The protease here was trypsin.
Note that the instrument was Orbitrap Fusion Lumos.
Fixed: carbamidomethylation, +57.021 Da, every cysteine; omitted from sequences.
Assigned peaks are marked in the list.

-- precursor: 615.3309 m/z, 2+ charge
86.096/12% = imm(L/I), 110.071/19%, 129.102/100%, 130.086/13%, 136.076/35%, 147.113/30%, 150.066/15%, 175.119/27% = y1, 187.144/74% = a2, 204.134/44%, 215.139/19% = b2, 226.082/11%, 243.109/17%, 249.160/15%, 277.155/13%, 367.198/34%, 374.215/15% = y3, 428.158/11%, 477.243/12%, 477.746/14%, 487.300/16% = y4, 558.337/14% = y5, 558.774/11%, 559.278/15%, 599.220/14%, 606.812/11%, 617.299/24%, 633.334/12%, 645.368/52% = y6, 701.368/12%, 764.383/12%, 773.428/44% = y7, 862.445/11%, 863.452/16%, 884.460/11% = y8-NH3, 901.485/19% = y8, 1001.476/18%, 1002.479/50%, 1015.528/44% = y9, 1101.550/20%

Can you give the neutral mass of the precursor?
First m/z − 1.00728, then × 2: 1228.647 Da.

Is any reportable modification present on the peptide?
No modification to report.

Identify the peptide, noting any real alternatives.
TINQQSAIQAR [high]

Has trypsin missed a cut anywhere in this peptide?
No, none.

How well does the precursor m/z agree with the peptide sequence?
The deviation from the calculated m/z of 615.3335 is -4.2 ppm.

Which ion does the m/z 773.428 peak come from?
The peak at m/z 773.428 is assigned to y7, which represents the last 7 residues (QSAIQAR), charge 1+.

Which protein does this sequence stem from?
Signal peptide peptidase SppA (sppA, A0AAJ3RRQ2), residues 571 to 581; number of other genes with the same peptide: 2.